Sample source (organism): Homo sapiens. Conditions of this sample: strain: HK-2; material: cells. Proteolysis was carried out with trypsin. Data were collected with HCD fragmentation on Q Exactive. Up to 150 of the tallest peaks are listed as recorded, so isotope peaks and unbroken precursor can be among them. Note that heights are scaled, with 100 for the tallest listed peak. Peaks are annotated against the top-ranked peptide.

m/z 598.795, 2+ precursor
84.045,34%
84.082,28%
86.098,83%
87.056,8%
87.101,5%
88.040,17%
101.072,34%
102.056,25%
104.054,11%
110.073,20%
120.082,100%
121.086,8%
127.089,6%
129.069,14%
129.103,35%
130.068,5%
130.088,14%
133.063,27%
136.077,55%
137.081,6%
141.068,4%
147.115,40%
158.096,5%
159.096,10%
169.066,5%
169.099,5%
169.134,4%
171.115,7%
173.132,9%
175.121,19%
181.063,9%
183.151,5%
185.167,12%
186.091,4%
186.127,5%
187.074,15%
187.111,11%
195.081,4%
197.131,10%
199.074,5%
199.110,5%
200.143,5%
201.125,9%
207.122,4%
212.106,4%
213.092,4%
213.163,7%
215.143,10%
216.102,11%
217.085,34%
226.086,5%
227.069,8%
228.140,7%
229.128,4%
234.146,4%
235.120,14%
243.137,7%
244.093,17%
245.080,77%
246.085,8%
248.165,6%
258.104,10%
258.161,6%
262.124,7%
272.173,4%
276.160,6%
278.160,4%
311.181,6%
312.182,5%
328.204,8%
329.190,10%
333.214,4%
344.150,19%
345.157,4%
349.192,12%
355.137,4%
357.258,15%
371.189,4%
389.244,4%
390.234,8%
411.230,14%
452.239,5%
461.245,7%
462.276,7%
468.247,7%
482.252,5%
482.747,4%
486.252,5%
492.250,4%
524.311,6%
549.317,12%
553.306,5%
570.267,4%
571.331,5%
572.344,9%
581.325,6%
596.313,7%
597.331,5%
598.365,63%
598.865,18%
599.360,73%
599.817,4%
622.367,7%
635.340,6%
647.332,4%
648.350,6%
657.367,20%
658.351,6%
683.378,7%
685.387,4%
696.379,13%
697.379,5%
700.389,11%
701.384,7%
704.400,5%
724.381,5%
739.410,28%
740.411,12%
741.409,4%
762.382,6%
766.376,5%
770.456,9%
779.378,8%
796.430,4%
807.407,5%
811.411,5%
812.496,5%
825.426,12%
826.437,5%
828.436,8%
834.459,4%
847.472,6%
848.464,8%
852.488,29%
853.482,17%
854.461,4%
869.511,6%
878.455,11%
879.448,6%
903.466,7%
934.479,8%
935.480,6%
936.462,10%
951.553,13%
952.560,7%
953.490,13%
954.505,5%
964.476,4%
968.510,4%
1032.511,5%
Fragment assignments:
imm(E-H2O): 84.045
imm(K-NH3): 84.082
imm(L/I): 86.098
imm(L/I) M+1: 87.101
a1: 88.040
imm(Q): 101.072
imm(E): 102.056
imm(M): 104.054
imm(F): 120.082
imm(F) M+1: 121.086
y1-H2O: 129.103
y1-NH3: 130.088
y1: 147.115
a2: 216.102
b2-H2O: 226.086
b2-NH3: 227.069
b2: 244.093
y2: 278.160
y3: 349.192
y4: 462.276
y8-H2O 2+: 468.247
y5: 549.317
y6: 696.379
y6 M+1: 697.379
y7-H2O: 807.407
y7: 825.426
y8-NH3: 936.462
y8: 953.490
Proposed peptide: DQQEFSIAMK (near certain, 99%)
Modified residues: none
Molecular formula: C51H81N13O18S
Theoretical neutral mass: 1195.5543 Da
Matched intensity: 32%
Bond coverage: 8 of 9
Source protein: Intersectin-2 (ITSN2, Q9NZM3)
Protein positions: 75-84
Protein's organism: Homo sapiens
Observed mass: 1195.575 Da
Specificity: one end was not made by the enzyme
Order taken from the database: D1-Q2